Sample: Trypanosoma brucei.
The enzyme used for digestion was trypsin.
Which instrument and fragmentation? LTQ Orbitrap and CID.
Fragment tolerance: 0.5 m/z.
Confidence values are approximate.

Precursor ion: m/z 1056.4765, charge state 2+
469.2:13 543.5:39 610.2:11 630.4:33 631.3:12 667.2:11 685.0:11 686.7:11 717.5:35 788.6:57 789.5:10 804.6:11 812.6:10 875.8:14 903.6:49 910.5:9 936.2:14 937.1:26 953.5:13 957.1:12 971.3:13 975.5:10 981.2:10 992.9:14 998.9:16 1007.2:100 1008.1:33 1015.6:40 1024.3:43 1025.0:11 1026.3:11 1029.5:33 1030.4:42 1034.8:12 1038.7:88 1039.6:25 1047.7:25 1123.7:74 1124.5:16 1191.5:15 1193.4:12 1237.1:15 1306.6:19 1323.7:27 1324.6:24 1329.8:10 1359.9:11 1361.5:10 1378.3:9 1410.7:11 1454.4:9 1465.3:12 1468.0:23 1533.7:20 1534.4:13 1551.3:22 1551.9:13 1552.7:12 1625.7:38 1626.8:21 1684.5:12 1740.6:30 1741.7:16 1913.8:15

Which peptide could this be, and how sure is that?
QAGDDGTGSSLGYDASSPASLR
P(correct): 99%

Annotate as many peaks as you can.
b5-H2O at 469.2, y5 at 543.5, y6 at 630.4, y6 13C at 631.3, y7 at 717.5, y8 at 788.6, y9 at 903.6, y20 2+ at 957.1, b12-NH3 at 1029.5, p-H2O 2+ at 1047.7, y11 at 1123.7, y11 13C at 1124.5, b13-H2O at 1191.5, b14-H2O at 1306.6, y13 at 1323.7, y14 at 1410.7, y15 at 1468.0, b17-NH3 at 1552.7, y17 at 1625.7, y17 13C at 1626.8

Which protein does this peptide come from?
Kinesin-like protein (Tb10.61.1750, Q388B7), residues 146 to 167.